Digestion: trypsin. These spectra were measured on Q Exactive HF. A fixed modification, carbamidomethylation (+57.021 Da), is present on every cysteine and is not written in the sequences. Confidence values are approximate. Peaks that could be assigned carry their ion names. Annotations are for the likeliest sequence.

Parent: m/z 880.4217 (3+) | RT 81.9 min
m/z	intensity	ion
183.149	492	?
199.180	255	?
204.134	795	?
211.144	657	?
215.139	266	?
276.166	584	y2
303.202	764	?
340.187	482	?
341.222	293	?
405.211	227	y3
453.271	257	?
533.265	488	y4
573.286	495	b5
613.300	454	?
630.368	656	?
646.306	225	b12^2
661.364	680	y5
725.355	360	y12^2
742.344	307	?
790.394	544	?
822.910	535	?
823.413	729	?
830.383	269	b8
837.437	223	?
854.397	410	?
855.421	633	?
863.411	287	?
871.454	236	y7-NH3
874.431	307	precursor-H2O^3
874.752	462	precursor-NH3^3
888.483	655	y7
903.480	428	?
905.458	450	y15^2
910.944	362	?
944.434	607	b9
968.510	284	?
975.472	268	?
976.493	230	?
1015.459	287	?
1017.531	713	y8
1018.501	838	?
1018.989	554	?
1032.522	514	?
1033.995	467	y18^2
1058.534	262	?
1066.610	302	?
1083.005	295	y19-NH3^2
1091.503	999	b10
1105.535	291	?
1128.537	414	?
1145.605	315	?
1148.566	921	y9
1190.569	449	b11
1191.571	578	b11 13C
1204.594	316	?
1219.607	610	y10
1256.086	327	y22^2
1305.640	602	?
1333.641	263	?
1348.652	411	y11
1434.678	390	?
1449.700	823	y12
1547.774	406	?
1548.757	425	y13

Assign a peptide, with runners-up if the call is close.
{"KSELDGAENFVTEAMENIKQETR": 0.99}